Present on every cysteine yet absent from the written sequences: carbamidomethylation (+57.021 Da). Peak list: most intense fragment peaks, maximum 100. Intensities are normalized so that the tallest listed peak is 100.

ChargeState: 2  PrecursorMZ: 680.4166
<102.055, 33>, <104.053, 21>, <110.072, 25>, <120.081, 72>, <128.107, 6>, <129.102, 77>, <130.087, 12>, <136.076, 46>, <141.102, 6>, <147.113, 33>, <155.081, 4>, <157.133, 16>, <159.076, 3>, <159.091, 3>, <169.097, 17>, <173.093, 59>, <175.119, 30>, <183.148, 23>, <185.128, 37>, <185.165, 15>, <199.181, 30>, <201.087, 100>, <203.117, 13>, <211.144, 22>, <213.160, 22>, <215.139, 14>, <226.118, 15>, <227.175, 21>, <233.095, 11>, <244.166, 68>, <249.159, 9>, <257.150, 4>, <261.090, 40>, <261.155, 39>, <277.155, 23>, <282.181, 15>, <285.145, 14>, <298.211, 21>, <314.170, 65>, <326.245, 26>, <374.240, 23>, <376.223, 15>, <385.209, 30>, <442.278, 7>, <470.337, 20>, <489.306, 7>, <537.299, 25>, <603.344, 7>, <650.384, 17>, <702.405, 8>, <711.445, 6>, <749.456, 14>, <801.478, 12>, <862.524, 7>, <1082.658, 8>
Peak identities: 102.055 [immonium E]; 129.102 [y1-H2O]; 130.087 [y1-NH3]; 136.076 [immonium Y]; 147.113 [y1]; 173.093 [a2]; 201.087 [b2]; 261.155 [y2]; 298.211 [int. LAL]; 314.170 [b3]; 326.245 [int. LIV]; 374.240 [y3]; 376.223 [int. VLY]; 385.209 [b4]; 489.306 [int. IVLY]; 537.299 [y4]; 650.384 [y5]; 749.456 [y6]
Peptide: AELALIVLYLNK, 99%
Error: +1.0 ppm
Explained intensity: 49%
Backbone bonds with an ion: 9 of 11
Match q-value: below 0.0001
Species: Arabidopsis thaliana
Stretches of unproven order: A1-E2

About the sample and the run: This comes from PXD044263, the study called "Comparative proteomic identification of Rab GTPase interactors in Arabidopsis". Sample: Arabidopsis thaliana. Experimental condition: strain: Col-0; material: roots; treatment: naphthyl acetic acid; dose: 5 µM; time: 3 days after treatment (17 days growth); medium: 0.3x Murashige and Skoog, 1% sucrose, liquid; extract: anti-GFP co-immunoprecipitation of crosslinked microsomes. Enzyme: trypsin. Mass spectrometer: Q Exactive.